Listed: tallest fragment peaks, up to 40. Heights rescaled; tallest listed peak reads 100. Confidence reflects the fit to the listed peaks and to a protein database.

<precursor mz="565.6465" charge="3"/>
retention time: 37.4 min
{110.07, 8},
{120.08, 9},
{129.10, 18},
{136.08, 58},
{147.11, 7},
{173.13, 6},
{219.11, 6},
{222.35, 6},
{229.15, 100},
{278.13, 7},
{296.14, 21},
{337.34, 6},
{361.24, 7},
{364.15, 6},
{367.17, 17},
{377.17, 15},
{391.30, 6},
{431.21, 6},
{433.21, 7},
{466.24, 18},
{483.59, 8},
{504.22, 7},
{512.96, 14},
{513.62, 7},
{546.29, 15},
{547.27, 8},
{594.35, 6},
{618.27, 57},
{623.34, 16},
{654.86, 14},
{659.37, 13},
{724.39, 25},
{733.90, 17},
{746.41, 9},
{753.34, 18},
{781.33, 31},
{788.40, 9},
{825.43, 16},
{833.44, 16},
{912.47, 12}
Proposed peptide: SAHAVKISIEGNKMPL (fairly high)
Theoretical neutral mass: 1693.9185 Da
Error: -0.5 ppm
Bond coverage: 7 of 15
From protein: Protein IWS1 homolog (IWS1, Q96ST2)
Precursor neutral mass: 1693.918 Da
Interpreted peaks: 110.07 is Imm-H; 229.15 is y2; 278.13 is b3-H2O; 296.14 is b3; 367.17 is b4; 431.21 is int(GNKM); 466.24 is b5; 512.96 is y14 3+; 659.37 is y6; 733.90 is b14 2+; 788.40 is y7

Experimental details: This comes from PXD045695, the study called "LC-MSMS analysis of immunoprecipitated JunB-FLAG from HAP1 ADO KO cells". Derived from Homo sapiens. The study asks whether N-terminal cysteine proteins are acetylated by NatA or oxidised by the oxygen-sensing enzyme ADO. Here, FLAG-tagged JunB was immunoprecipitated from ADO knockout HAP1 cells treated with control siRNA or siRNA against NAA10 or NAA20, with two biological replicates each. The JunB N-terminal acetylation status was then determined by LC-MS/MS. The sample: strain: HAP1; material: cells; genotype: ADO knockout, transfected with JUNB-FLAG plasmid; health: chronic myelogenous leukemia derived cell line; treatment: non-targeting control siRNA; dose: 25 nM siRNA; medium: IMDM; extract: JUNB-FLAG immunoprecipitation (Flag-Trap), Arg-C digest. Instrument: Orbitrap Eclipse, HCD.